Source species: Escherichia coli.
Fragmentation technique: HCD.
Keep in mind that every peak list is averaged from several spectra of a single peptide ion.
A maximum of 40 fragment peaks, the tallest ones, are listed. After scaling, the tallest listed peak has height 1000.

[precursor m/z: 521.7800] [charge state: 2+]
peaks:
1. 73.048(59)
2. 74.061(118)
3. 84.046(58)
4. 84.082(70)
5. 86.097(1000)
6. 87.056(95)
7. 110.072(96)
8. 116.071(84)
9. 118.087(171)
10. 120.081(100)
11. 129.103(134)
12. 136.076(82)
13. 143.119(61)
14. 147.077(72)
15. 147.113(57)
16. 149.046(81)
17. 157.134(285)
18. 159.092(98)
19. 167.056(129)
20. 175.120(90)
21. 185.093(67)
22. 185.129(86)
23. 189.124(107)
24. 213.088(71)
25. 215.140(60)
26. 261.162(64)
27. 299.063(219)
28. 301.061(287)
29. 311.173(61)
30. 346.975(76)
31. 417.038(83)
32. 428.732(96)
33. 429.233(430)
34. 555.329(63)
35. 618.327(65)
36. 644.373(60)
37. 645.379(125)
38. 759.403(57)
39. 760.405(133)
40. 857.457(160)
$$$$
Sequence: LGGAQEIANAV (60%)
Ions assigned: 118.09: y1, 189.12: y2, 143.12: a2, 84.05: E-H2O immonium, 86.10: L/I immonium, 87.06: N immonium